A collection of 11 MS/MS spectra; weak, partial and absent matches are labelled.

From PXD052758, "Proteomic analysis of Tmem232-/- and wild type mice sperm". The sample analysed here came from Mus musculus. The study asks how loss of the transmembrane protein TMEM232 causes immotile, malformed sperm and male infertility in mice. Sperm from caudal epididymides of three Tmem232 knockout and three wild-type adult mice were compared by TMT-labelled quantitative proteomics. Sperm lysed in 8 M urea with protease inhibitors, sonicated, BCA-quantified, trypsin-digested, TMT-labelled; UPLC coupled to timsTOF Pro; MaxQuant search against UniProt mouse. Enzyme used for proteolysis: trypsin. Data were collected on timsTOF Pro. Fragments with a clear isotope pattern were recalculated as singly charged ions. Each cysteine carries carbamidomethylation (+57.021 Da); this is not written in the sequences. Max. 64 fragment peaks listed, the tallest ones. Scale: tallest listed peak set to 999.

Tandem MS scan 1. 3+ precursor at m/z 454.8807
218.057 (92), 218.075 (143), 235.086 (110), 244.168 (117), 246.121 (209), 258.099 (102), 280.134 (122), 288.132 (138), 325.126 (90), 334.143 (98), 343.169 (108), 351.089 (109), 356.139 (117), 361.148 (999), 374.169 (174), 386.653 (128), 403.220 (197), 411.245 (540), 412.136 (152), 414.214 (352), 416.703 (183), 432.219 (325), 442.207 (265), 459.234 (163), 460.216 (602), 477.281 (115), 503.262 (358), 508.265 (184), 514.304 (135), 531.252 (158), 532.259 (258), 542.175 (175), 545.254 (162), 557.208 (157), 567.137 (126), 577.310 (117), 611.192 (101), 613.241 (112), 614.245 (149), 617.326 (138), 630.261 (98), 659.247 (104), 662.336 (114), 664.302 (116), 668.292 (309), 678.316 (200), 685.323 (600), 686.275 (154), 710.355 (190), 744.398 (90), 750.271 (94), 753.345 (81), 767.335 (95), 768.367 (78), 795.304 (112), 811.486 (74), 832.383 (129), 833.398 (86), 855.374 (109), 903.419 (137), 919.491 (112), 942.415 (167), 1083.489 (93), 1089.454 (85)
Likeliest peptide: QYS(-18.01)VAFCNHVR - moderate
Assignments: 361.148 is b3; 411.245 is y3; 412.136 is int(CNH); 416.703 is y6^2; 432.219 is a4; 442.207 is b4-H2O; 460.216 is b4; 503.262 is a5; 508.265 is y4-NH3; 531.252 is b5; 668.292 is y5-NH3; 678.316 is b6; 685.323 is y5; 832.383 is y6; 903.419 is y7; 1089.454 is b9

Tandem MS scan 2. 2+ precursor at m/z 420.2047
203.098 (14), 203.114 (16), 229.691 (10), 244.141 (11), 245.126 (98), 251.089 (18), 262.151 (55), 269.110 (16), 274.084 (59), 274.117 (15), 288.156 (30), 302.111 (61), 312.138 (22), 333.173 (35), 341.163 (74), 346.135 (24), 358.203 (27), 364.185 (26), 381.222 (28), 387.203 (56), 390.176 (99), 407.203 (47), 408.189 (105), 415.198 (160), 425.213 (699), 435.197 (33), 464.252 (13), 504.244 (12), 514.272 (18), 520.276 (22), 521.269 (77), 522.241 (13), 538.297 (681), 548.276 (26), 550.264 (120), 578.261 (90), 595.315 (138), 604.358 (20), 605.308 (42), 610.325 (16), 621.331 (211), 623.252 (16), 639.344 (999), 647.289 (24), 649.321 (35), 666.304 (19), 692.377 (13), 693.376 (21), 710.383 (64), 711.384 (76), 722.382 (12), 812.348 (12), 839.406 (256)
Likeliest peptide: M(+15.99)AT(-18.01)LYSR - moderate
Assignments: 244.141 is y2-H2O; 245.126 is y2-NH3; 262.151 is y2; 274.117 is a3; 302.111 is b3; 364.185 is int(LYS); 387.203 is a4; 407.203 is y3-H2O; 408.189 is y3-NH3; 415.198 is b4; 425.213 is y3; 521.269 is y4-NH3; 538.297 is y4; 550.264 is a5; 578.261 is b5; 621.331 is y5; 647.289 is b6-H2O; 692.377 is y6; 839.406 is prec

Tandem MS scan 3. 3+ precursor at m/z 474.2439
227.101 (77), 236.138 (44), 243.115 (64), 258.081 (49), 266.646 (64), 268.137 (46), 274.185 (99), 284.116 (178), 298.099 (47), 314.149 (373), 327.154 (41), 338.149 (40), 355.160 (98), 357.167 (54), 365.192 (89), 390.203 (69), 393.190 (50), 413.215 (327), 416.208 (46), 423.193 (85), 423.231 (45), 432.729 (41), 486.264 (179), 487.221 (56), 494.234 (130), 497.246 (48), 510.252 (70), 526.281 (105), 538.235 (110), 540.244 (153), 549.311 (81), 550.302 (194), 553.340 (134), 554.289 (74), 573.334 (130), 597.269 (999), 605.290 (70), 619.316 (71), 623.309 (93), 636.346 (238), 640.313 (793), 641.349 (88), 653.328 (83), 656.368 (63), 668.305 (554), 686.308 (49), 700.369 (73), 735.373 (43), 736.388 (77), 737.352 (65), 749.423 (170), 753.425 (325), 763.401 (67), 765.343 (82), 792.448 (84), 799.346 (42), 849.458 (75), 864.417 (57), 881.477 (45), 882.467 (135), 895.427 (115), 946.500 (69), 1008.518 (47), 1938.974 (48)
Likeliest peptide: not identified

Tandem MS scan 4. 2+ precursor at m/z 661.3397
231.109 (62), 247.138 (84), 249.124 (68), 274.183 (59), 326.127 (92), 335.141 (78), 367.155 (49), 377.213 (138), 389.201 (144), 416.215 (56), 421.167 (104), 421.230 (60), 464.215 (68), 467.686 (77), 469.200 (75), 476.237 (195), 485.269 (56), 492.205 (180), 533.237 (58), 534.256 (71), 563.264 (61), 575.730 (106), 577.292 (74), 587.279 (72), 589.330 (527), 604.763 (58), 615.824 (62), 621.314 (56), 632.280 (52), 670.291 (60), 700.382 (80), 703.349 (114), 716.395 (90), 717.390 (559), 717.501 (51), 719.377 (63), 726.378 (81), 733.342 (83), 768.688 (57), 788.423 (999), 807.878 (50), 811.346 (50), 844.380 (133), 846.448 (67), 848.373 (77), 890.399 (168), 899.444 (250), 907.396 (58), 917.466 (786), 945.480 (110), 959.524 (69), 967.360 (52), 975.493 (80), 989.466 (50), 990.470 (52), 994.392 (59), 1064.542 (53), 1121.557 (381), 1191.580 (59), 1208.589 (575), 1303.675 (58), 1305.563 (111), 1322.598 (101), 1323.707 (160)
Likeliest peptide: ISGFEAQLSDVR - very strong
Formula: C57H92N16O20
Error: -1.9 ppm
Specificity: one end was not made by the enzyme
Stretches of unproven order: S9-D10, V11-R12
Assignments: 274.183 is y2; 534.256 is b5; 587.279 is b6-H2O; 589.330 is y5; 717.390 is y6; 733.342 is b7; 788.423 is y7; 846.448 is b8; 899.444 is y8-H2O; 917.466 is y8; 1064.542 is y9; 1121.557 is y10; 1191.580 is y11-NH3; 1208.589 is y11

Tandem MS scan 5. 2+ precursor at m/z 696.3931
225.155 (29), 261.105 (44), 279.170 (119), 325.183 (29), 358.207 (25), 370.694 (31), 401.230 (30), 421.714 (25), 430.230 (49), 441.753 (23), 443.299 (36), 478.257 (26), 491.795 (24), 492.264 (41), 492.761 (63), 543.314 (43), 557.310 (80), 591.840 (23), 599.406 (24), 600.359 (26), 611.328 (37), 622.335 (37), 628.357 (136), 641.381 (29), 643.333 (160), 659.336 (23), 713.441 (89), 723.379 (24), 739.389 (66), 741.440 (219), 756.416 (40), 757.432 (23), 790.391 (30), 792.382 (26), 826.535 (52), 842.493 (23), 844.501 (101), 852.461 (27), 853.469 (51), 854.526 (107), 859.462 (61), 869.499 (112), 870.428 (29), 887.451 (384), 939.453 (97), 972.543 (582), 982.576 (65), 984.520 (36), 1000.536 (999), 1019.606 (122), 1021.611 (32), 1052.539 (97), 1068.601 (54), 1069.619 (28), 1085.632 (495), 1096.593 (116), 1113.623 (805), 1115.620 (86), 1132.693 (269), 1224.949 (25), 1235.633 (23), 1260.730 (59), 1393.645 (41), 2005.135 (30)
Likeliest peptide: MQLNRPFLIFI - very strong
Formula: C67H106N16O14S
Error: -5.6 ppm
Specificity: one end was not made by the enzyme
Stretches of unproven order: N4-R5, F10-I11
Assignments: 279.170 is y2; 370.694 is b6^2; 401.230 is int(RPF); 492.264 is b8-NH3^2; 557.310 is b9^2; 622.335 is b10-NH3^2; 643.333 is b5; 859.462 is a7; 870.428 is b7-NH3; 887.451 is b7; 972.543 is a8; 1000.536 is b8; 1019.606 is y8; 1085.632 is a9; 1096.593 is b9-NH3; 1113.623 is b9; 1132.693 is y9; 1260.730 is y10

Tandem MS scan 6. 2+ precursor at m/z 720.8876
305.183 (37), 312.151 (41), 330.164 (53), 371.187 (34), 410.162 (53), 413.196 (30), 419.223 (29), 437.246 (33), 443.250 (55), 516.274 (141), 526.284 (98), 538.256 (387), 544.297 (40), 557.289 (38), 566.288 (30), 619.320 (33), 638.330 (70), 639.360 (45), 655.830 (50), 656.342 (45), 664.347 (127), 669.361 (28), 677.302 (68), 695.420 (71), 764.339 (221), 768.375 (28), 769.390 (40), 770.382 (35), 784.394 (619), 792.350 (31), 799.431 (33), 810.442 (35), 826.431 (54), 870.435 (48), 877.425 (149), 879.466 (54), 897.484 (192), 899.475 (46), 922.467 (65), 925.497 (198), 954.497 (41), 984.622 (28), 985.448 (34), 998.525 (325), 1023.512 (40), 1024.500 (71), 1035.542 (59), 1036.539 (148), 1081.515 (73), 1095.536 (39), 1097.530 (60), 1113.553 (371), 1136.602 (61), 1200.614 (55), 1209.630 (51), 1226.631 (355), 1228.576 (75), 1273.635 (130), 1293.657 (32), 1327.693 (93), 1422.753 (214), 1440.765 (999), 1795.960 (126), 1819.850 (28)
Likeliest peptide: unknown

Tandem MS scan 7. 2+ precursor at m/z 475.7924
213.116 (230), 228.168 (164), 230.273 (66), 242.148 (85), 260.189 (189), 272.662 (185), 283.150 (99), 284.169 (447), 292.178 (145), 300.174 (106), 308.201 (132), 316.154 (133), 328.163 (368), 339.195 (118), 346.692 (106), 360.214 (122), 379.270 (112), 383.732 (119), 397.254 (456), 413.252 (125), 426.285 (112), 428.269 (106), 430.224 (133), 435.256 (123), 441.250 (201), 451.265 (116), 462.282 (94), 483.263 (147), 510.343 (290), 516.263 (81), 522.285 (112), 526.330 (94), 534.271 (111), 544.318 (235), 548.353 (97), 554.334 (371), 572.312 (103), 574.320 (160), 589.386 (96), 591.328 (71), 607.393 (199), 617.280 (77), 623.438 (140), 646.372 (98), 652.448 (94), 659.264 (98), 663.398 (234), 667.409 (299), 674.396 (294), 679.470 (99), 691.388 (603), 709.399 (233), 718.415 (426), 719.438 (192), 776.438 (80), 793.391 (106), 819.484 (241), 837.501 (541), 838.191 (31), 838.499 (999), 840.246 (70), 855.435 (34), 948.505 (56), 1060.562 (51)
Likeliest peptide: IFT(-18.01)PLLHK - strong
Formula: C48H75N11O9
Error: -4.9 ppm
Stretches of unproven order: F2-T3, H7-K8
Assignments: 284.169 is y2; 328.163 is int(FT(-18.01)P); 397.254 is y3; 413.252 is a4; 441.250 is b4; 510.343 is y4; 554.334 is b5; 607.393 is y5; 667.409 is b6; 819.484 is y7-H2O; 837.501 is y7

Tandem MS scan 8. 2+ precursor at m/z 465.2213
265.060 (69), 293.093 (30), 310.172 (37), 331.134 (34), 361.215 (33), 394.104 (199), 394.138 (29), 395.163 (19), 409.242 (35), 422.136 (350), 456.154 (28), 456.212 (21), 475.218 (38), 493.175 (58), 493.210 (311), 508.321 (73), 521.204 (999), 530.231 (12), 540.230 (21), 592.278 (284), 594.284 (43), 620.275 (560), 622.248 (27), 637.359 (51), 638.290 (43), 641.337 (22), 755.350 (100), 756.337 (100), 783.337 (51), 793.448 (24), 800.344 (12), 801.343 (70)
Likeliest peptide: M(+15.99)YE(-18.01)VVYK - very weak
Assignments: 293.093 is b2-H2O; 310.172 is y2; 394.138 is a3; 409.242 is y3; 422.136 is b3; 456.212 is prec-H2O^2; 493.210 is a4; 508.321 is y4; 521.204 is b4; 592.278 is a5; 620.275 is b5; 783.337 is b6

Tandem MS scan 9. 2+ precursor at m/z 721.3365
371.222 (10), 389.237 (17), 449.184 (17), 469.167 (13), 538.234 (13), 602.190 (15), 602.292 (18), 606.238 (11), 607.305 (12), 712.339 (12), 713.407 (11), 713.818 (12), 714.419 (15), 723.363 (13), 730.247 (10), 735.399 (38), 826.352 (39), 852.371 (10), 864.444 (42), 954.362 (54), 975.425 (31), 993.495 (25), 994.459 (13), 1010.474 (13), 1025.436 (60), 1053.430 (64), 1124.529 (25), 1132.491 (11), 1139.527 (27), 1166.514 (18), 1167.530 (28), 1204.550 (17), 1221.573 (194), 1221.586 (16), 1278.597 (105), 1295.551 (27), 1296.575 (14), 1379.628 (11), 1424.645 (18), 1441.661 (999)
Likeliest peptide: YGPMEEPQVIEK with a sodium ion in place of a proton (+21.982 Da); the site is not settled - strong
Assignments: 371.222 is y3-H2O; 389.237 is y3; 449.184 is b4; 602.292 is y10-H2O^2; 712.339 is prec-H2O^2; 713.407 is y6; 864.444 is y7; 954.362 is b8; 993.495 is y8; 1025.436 is a9; 1053.430 is b9; 1124.529 is y9; 1166.514 is b10; 1204.550 is y10-NH3; 1221.573 is y10; 1278.597 is y11; 1295.551 is b11; 1441.661 is prec

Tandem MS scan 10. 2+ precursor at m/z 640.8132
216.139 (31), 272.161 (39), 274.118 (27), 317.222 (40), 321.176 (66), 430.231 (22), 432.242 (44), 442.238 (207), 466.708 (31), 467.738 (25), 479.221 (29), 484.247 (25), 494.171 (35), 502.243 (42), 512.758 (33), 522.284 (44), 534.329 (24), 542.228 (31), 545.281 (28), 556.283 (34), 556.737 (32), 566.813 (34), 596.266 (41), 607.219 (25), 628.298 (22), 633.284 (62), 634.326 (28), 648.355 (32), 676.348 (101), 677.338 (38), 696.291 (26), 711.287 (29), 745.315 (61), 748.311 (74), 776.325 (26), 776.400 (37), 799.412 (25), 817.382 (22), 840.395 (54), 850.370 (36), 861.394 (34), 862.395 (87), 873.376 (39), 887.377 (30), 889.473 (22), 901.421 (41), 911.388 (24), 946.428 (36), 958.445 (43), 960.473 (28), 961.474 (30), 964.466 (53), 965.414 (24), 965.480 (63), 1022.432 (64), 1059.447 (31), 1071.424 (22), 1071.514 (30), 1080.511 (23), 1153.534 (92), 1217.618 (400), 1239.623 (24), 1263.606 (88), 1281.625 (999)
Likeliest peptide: KGMGGAMDLVSSK - moderate
Assignments: 321.176 is y3; 502.243 is b6; 633.284 is b7; 648.355 is y6; 748.311 is b8; 861.394 is b9

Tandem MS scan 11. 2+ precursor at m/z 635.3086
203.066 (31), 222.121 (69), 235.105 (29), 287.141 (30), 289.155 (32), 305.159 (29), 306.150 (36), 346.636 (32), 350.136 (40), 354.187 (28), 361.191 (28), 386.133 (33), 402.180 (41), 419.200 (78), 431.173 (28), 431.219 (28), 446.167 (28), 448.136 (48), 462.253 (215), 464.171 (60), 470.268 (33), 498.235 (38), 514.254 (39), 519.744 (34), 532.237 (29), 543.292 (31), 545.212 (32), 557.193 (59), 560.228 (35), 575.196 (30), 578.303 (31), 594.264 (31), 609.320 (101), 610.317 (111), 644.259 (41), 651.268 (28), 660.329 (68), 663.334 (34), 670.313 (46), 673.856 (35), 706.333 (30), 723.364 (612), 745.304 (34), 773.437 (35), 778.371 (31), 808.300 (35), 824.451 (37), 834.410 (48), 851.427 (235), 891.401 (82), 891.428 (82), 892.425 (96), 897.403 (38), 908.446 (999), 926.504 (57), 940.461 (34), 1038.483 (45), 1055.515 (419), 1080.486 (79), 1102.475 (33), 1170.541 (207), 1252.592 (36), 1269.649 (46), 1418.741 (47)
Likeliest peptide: VN(+0.98)FGQNFDSLK - very strong
Formula: C57H84N14O19
Error: -0.8 ppm
Stretches of unproven order: D8-K11
Assignments: 203.066 is int(DS); 350.136 is int(FDS); 419.200 is b4; 462.253 is y4; 519.744 is y9-NH3^2; 609.320 is y5; 644.259 is b6-NH3; 706.333 is y6-NH3; 723.364 is y6; 834.410 is y7-NH3; 851.427 is y7; 891.428 is y8-NH3; 908.446 is y8; 1038.483 is y9-NH3; 1055.515 is y9; 1170.541 is y10